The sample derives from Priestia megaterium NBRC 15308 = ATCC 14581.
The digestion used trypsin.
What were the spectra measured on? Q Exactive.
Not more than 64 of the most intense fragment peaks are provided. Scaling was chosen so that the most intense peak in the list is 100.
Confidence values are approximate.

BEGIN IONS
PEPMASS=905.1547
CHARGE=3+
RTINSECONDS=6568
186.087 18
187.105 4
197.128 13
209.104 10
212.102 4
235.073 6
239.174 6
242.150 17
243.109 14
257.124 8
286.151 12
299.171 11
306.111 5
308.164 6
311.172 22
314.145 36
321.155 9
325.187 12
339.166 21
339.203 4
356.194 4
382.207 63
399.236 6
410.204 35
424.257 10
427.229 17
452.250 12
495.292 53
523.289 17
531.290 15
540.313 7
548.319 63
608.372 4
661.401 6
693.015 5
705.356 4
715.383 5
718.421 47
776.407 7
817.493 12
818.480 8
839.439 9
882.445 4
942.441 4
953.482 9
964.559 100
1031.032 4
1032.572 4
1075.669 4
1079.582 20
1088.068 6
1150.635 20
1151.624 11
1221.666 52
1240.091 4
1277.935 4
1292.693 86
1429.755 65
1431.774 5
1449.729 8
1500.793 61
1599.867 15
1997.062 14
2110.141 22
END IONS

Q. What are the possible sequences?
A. LGANAILGVSM[+15.9949]AVAHAAADFVGLPLYR (0.99)

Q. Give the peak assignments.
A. {"internal AN": 186.087, "internal AH": 209.104, "internal SM[+15.9949]": 235.073, "b3": 242.150, "internal GAN": 243.109, "internal ANA": 257.124, "internal NAI": 299.171, "internal SM[+15.9949]A": 306.111, "internal GANA": 314.145, "y2-NH3": 321.155, "b4-NH3": 339.166, "b4": 356.194, "a5": 399.236, "b5-NH3": 410.204, "b5": 427.229, "b6-NH3": 523.289, "y4-NH3": 531.290, "b6": 540.313, "y4": 548.319, "y5": 661.401, "y13^2+": 715.383, "y6": 718.421, "y7": 817.493, "y8": 964.559, "y20^2+": 1031.032, "y9": 1079.582, "y10": 1150.635, "y11": 1221.666, "y12": 1292.693, "y13": 1429.755, "y14": 1500.793, "y15": 1599.867, "y20-CH4SO": 1997.062, "y21-CH4SO": 2110.141}

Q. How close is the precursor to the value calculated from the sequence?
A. theoretical_mz=905.1547; error=0.0 ppm.

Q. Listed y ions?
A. y4, y5, y6, y7, y8, y9, y10, y11, y12, y13, y14, y15 and y20.

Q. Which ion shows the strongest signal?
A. mz=964.559; ion=y8; description=the last 8 residues (FVGLPLYR), charge 1+

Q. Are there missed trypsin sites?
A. No site was missed.